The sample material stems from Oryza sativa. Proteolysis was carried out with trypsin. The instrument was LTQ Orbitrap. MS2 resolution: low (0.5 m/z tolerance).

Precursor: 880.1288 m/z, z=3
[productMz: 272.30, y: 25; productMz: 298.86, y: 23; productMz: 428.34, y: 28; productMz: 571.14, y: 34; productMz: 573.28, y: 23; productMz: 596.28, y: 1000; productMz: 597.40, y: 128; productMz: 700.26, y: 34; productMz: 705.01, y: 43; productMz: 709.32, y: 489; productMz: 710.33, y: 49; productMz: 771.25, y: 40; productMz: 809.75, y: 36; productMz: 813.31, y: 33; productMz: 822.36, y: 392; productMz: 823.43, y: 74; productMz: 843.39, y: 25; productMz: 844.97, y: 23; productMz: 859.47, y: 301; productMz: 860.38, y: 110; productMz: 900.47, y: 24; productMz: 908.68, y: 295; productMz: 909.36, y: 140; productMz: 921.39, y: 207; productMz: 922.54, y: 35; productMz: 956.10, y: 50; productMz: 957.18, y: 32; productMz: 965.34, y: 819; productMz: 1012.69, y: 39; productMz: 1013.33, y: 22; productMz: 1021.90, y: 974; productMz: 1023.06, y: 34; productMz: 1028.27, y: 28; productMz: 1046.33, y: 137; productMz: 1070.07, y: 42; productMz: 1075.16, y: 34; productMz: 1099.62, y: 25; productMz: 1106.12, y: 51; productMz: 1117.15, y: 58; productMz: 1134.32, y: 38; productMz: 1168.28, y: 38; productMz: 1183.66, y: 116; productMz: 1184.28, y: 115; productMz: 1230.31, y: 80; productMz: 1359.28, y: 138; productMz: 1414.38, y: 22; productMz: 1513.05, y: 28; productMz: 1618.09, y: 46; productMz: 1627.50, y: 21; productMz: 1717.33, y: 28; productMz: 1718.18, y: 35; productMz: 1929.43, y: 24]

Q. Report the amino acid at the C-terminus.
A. The residue is arginine (R).

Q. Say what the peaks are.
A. 428.34 y(4), 596.28 y(6) +PA, 709.32 y(7) +I, 822.36 y(8) +I, 921.39 y(9) +V, 705.01 y(14)++, 1075.16 y(21)++, 1168.28 y(23)++ +GE, 1046.33 b(10), 1230.31 b(12) +AL, 1359.28 b(13) +E, 809.75 b(16)++ +GSD, 859.47 b(17)++ +V, 908.68 b(18)++ +V, 965.34 b(19)++ +I, 1021.90 b(20)++ +I, 1106.12 b(22)++ +PA, 1134.32 b(23)++ +G, 1183.66 b(24)++ +V, 843.39 b(8)-NH3, 1028.27 b(10)-H2O, 597.40 y(6) isotope, 710.33 y(7) isotope, 823.43 y(8) isotope, 922.54 y(9) isotope

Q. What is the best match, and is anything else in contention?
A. GFVGEEQLGEALEGSDVVIIPAGVPR, 0.99

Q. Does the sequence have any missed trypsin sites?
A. None present.